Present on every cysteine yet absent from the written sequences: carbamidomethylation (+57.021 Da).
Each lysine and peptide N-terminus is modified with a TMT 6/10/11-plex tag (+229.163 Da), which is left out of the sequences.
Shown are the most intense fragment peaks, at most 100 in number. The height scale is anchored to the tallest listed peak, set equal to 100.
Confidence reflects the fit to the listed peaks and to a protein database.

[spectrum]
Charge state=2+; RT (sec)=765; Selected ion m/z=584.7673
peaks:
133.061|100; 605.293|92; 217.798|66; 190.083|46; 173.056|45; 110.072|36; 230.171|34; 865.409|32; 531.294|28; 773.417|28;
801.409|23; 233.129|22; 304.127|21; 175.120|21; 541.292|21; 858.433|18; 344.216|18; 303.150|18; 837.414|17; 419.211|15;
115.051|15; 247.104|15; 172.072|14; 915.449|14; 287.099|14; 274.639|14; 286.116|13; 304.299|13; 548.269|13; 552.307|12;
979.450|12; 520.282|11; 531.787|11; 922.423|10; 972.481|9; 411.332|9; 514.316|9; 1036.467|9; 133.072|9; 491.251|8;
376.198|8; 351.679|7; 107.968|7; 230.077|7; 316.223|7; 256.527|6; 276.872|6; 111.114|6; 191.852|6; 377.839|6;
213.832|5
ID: NM(ox)GGPYGGGN
Confidence: 0.99
Modified residues: oxidation on M2; Formula: C45[13C]4H74N13[15N]O17S; Calculated mass: 1167.5182 Da; Protein match: Heterogeneous nuclear ribonucleoproteins A2/B1 (Hnrnpa2b1, A7VJC2); Protein's organism: Rattus norvegicus; Measured neutral mass: 1167.520 Da; Peptide ends: one end was not made by the enzyme
Annotated peaks: 115.051 y1-H2O; 133.061 y1; 172.072 y2-H2O; 173.056 y2-NH3; 190.083 y2; 230.077 y3-NH3; 230.171 tag ion; 247.104 y3; 286.116 y4-H2O; 287.099 y4-NH3; 304.127 y4; 316.223 a1; 344.216 b1; 491.251 b2; 520.282 a3; 541.292 b4-CH4SO; 548.269 b3; 605.293 b4; 801.409 b6-CH4SO; 837.414 a6; 858.433 b7-CH4SO; 865.409 b6; 915.449 b8-CH4SO; 922.423 b7; 972.481 b9-CH4SO; 979.450 b8; 1036.467 b9

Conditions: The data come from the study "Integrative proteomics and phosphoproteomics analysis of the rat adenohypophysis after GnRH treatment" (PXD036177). Organism: Rattus norvegicus. Sample conditions: material: adenohypophysis; multiplexed conditions: negative control and GnRH (gonadorelin) treated. Digested with trypsin. Fragmentation by HCD; spectra measured on Q Exactive HF.